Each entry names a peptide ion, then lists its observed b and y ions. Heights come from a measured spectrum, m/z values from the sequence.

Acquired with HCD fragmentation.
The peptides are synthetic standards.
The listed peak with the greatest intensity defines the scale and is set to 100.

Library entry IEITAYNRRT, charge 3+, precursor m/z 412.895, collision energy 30
m/z = 120.07 | ab = 2 | ion = y(1)
m/z = 243.13 | ab = 17 | ion = b(2)
m/z = 276.17 | ab = 1 | ion = y(2)
m/z = 390.71 | ab = 12 | ion = y(6)^2+
m/z = 441.23 | ab = 28 | ion = y(7)^2+
m/z = 497.78 | ab = 96 | ion = y(8)^2+
m/z = 562.30 | ab = 100 | ion = y(9)^2+

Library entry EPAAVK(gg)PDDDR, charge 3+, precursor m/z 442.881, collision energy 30
m/z = 175.12 | ab = 9 | ion = y(1)
m/z = 290.15 | ab = 19 | ion = y(2)
m/z = 309.13 | ab = 19 | ion = y(5)^2+
m/z = 369.18 | ab = 1 | ion = b(4)
m/z = 405.17 | ab = 12 | ion = y(3)
m/z = 430.20 | ab = 21 | ion = y(6)^2+
m/z = 468.25 | ab = 1 | ion = b(5)
m/z = 479.73 | ab = 4 | ion = y(7)^2+
m/z = 520.20 | ab = 12 | ion = y(4)
m/z = 617.25 | ab = 100 | ion = y(5)
m/z = 859.39 | ab = 3 | ion = y(6)

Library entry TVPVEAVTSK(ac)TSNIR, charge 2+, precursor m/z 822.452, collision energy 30
m/z = 175.12 | ab = 11 | ion = y(1)
m/z = 201.12 | ab = 8 | ion = b(2)
m/z = 288.20 | ab = 3 | ion = y(2)
m/z = 298.18 | ab = 6 | ion = b(3)
m/z = 402.25 | ab = 3 | ion = y(3)
m/z = 489.28 | ab = 8 | ion = y(4)
m/z = 590.33 | ab = 21 | ion = y(5)
m/z = 597.32 | ab = 10 | ion = b(6)
m/z = 722.39 | ab = 69 | ion = y(13)^2+
m/z = 760.43 | ab = 17 | ion = y(6)
m/z = 847.46 | ab = 41 | ion = y(7)
m/z = 948.51 | ab = 100 | ion = y(8)
m/z = 1047.58 | ab = 47 | ion = y(9)
m/z = 1118.62 | ab = 44 | ion = y(10)
m/z = 1247.66 | ab = 56 | ion = y(11)
m/z = 1346.73 | ab = 10 | ion = y(12)
m/z = 1443.78 | ab = 27 | ion = y(13)

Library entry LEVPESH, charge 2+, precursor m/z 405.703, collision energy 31
m/z = 156.08 | ab = 49 | ion = y(1)
m/z = 235.11 | ab = 12 | ion = y(4)^2+
m/z = 243.11 | ab = 64 | ion = y(2)
m/z = 243.13 | ab = 93 | ion = b(2)
m/z = 372.15 | ab = 15 | ion = y(3)
m/z = 469.20 | ab = 100 | ion = y(4)
m/z = 568.27 | ab = 25 | ion = y(5)
m/z = 697.32 | ab = 6 | ion = y(6)

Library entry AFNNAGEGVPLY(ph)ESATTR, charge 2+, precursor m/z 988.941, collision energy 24
m/z = 276.17 | ab = 1 | ion = y(2)
m/z = 377.21 | ab = 3 | ion = y(3)
m/z = 447.20 | ab = 3 | ion = b(4)
m/z = 448.25 | ab = 1 | ion = y(4)
m/z = 518.24 | ab = 8 | ion = b(5)
m/z = 535.28 | ab = 3 | ion = y(5)
m/z = 664.33 | ab = 3 | ion = y(6)
m/z = 704.30 | ab = 4 | ion = b(7)
m/z = 761.32 | ab = 3 | ion = b(8)
m/z = 860.39 | ab = 19 | ion = b(9)
m/z = 879.89 | ab = 4 | ion = y(16)^2+
m/z = 907.36 | ab = 4 | ion = y(7)
m/z = 1070.53 | ab = 2 | ion = b(11)
m/z = 1117.49 | ab = 100 | ion = y(9)
m/z = 1216.56 | ab = 4 | ion = y(10)
m/z = 1273.58 | ab = 19 | ion = y(11)
m/z = 1402.62 | ab = 2 | ion = y(12)
m/z = 1459.65 | ab = 15 | ion = y(13)
m/z = 1530.68 | ab = 4 | ion = y(14)

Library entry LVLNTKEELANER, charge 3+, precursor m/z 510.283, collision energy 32
m/z = 175.12 | ab = 8 | ion = y(1)
m/z = 213.16 | ab = 40 | ion = b(2)
m/z = 304.16 | ab = 4 | ion = y(2)
m/z = 418.20 | ab = 12 | ion = y(3)
m/z = 489.24 | ab = 29 | ion = y(4)
m/z = 494.76 | ab = 16 | ion = y(8)^2+
m/z = 545.28 | ab = 25 | ion = y(9)^2+
m/z = 602.30 | ab = 53 | ion = y(10)^2+
m/z = 658.84 | ab = 100 | ion = y(11)^2+
m/z = 708.38 | ab = 22 | ion = y(12)^2+
m/z = 731.37 | ab = 28 | ion = y(6)
m/z = 860.41 | ab = 59 | ion = y(7)
m/z = 927.51 | ab = 2 | ion = b(8)
m/z = 988.51 | ab = 17 | ion = y(8)
m/z = 1089.55 | ab = 13 | ion = y(9)
m/z = 1203.60 | ab = 3 | ion = y(10)

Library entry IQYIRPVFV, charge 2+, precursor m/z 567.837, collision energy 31
m/z = 118.09 | ab = 3 | ion = y(1)
m/z = 242.15 | ab = 24 | ion = b(2)
m/z = 265.15 | ab = 8 | ion = y(2)
m/z = 405.21 | ab = 3 | ion = b(3)
m/z = 461.28 | ab = 4 | ion = y(4)
m/z = 617.38 | ab = 9 | ion = y(5)
m/z = 674.40 | ab = 4 | ion = b(5)
m/z = 730.46 | ab = 18 | ion = y(6)
m/z = 870.52 | ab = 8 | ion = b(7)
m/z = 893.52 | ab = 100 | ion = y(7)
m/z = 1017.59 | ab = 4 | ion = b(8)
m/z = 1021.58 | ab = 14 | ion = y(8)

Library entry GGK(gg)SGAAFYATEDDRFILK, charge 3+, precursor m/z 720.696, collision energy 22
m/z = 147.11 | ab = 5 | ion = y(1)
m/z = 260.20 | ab = 6 | ion = y(2)
m/z = 338.73 | ab = 2 | ion = y(5)^2+
m/z = 357.19 | ab = 50 | ion = b(3)
m/z = 396.24 | ab = 2 | ion = y(6)^2+
m/z = 444.22 | ab = 16 | ion = b(4)
m/z = 501.24 | ab = 2 | ion = b(5)
m/z = 572.28 | ab = 4 | ion = b(6)
m/z = 604.32 | ab = 1 | ion = y(10)^2+
m/z = 643.32 | ab = 3 | ion = b(7)
m/z = 685.85 | ab = 4 | ion = y(11)^2+
m/z = 759.39 | ab = 4 | ion = y(12)^2+
m/z = 790.38 | ab = 2 | ion = b(8)
m/z = 794.90 | ab = 11 | ion = y(13)^2+
m/z = 820.87 | ab = 2 | ion = b(15)^2+
m/z = 830.42 | ab = 8 | ion = y(14)^2+
m/z = 858.93 | ab = 52 | ion = y(15)^2+
m/z = 902.45 | ab = 100 | ion = y(16)^2+
m/z = 906.50 | ab = 2 | ion = y(7)
m/z = 950.94 | ab = 5 | ion = b(17)^2+
m/z = 1007.49 | ab = 5 | ion = b(18)^2+
m/z = 1023.52 | ab = 4 | ion = y(17)^2+
m/z = 1024.48 | ab = 2 | ion = b(10)
m/z = 1035.55 | ab = 2 | ion = y(8)
m/z = 1136.59 | ab = 2 | ion = y(9)
m/z = 1207.63 | ab = 2 | ion = y(10)

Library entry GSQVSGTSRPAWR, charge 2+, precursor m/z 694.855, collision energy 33
m/z = 145.06 | ab = 8 | ion = b(2)
m/z = 175.12 | ab = 100 | ion = y(1)
m/z = 273.12 | ab = 86 | ion = b(3)
m/z = 361.20 | ab = 6 | ion = y(2)
m/z = 372.19 | ab = 20 | ion = b(4)
m/z = 459.22 | ab = 8 | ion = b(5)
m/z = 465.75 | ab = 12 | ion = y(8)^2+
m/z = 509.26 | ab = 19 | ion = y(9)^2+
m/z = 529.29 | ab = 91 | ion = y(4)
m/z = 558.80 | ab = 17 | ion = y(10)^2+
m/z = 617.29 | ab = 5 | ion = b(7)
m/z = 622.83 | ab = 20 | ion = y(11)^2+
m/z = 666.34 | ab = 14 | ion = y(12)^2+
m/z = 860.42 | ab = 55 | ion = b(9)
m/z = 930.49 | ab = 9 | ion = y(8)
m/z = 957.47 | ab = 20 | ion = b(10)
m/z = 1017.52 | ab = 22 | ion = y(9)
m/z = 1028.51 | ab = 9 | ion = b(11)
m/z = 1214.59 | ab = 56 | ion = b(12)

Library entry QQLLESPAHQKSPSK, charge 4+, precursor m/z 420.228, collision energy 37
m/z = 147.11 | ab = 59 | ion = y(1)
m/z = 234.14 | ab = 45 | ion = y(2)
m/z = 257.12 | ab = 77 | ion = b(2)
m/z = 327.18 | ab = 16 | ion = y(9)^3+
m/z = 331.20 | ab = 100 | ion = y(3)
m/z = 370.21 | ab = 98 | ion = b(3)
m/z = 406.22 | ab = 74 | ion = y(7)^2+
m/z = 418.23 | ab = 57 | ion = y(4)
m/z = 441.74 | ab = 40 | ion = y(8)^2+
m/z = 483.29 | ab = 21 | ion = b(4)
m/z = 490.27 | ab = 74 | ion = y(9)^2+
m/z = 533.79 | ab = 38 | ion = y(10)^2+
m/z = 546.32 | ab = 31 | ion = y(5)
m/z = 598.31 | ab = 5 | ion = y(11)^2+
m/z = 612.34 | ab = 8 | ion = b(5)
m/z = 674.38 | ab = 42 | ion = y(6)
m/z = 811.44 | ab = 29 | ion = y(7)
m/z = 882.48 | ab = 11 | ion = y(8)
m/z = 979.53 | ab = 3 | ion = y(9)

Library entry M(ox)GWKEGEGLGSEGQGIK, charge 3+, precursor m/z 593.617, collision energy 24
m/z = 147.11 | ab = 8 | ion = y(1)
m/z = 205.06 | ab = 3 | ion = b(2)
m/z = 317.22 | ab = 5 | ion = y(3)
m/z = 359.69 | ab = 5 | ion = y(7)^2+
m/z = 388.20 | ab = 15 | ion = y(8)^2+
m/z = 391.14 | ab = 4 | ion = b(3)
m/z = 417.68 | ab = 5 | ion = b(7)^2+
m/z = 444.74 | ab = 9 | ion = y(9)^2+
m/z = 446.19 | ab = 20 | ion = b(8)^2+
m/z = 473.25 | ab = 8 | ion = y(10)^2+
m/z = 502.30 | ab = 18 | ion = y(5)
m/z = 502.73 | ab = 28 | ion = b(9)^2+
m/z = 531.24 | ab = 11 | ion = b(10)^2+
m/z = 566.29 | ab = 8 | ion = y(12)^2+
m/z = 574.76 | ab = 5 | ion = b(11)^2+
m/z = 631.34 | ab = 17 | ion = y(6)
m/z = 639.28 | ab = 4 | ion = b(12)^2+
m/z = 648.28 | ab = 3 | ion = b(5)
m/z = 694.85 | ab = 7 | ion = y(14)^2+
m/z = 705.30 | ab = 2 | ion = b(6)
m/z = 718.37 | ab = 25 | ion = y(7)
m/z = 760.33 | ab = 2 | ion = b(15)^2+
m/z = 775.39 | ab = 100 | ion = y(8)
m/z = 787.89 | ab = 5 | ion = y(15)^2+
m/z = 816.40 | ab = 9 | ion = y(16)^2+
m/z = 834.35 | ab = 10 | ion = b(7)
m/z = 888.48 | ab = 3 | ion = y(9)
m/z = 891.37 | ab = 36 | ion = b(8)
m/z = 945.50 | ab = 7 | ion = y(10)
m/z = 1004.45 | ab = 11 | ion = b(9)
m/z = 1061.47 | ab = 2 | ion = b(10)

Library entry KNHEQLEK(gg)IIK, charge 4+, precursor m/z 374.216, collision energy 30
m/z = 147.11 | ab = 100 | ion = y(1)
m/z = 187.14 | ab = 4 | ion = y(3)^2+
m/z = 190.61 | ab = 3 | ion = b(3)^2+
m/z = 243.15 | ab = 5 | ion = b(2)
m/z = 255.13 | ab = 12 | ion = b(4)^2+
m/z = 260.20 | ab = 54 | ion = y(2)
m/z = 319.16 | ab = 12 | ion = b(5)^2+
m/z = 373.28 | ab = 23 | ion = y(3)
m/z = 375.70 | ab = 9 | ion = b(6)^2+
m/z = 380.20 | ab = 15 | ion = b(3)
m/z = 440.22 | ab = 21 | ion = b(7)^2+
m/z = 509.25 | ab = 9 | ion = b(4)
m/z = 626.36 | ab = 8 | ion = y(9)^2+
m/z = 637.31 | ab = 12 | ion = b(5)
m/z = 750.39 | ab = 7 | ion = b(6)
m/z = 879.43 | ab = 18 | ion = b(7)

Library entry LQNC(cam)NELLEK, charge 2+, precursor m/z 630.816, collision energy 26
m/z = 147.11 | ab = 8 | ion = y(1)
m/z = 242.15 | ab = 51 | ion = b(2)
m/z = 276.16 | ab = 11 | ion = y(2)
m/z = 356.19 | ab = 5 | ion = b(3)
m/z = 389.24 | ab = 10 | ion = y(3)
m/z = 502.32 | ab = 7 | ion = y(4)
m/z = 510.24 | ab = 6 | ion = y(8)^2+
m/z = 516.22 | ab = 2 | ion = b(4)
m/z = 574.27 | ab = 19 | ion = y(9)^2+
m/z = 745.41 | ab = 8 | ion = y(6)
m/z = 759.31 | ab = 3 | ion = b(6)
m/z = 872.39 | ab = 2 | ion = b(7)
m/z = 905.44 | ab = 13 | ion = y(7)
m/z = 985.48 | ab = 2 | ion = b(8)
m/z = 1019.48 | ab = 100 | ion = y(8)
m/z = 1114.52 | ab = 2 | ion = b(9)
m/z = 1147.54 | ab = 3 | ion = y(9)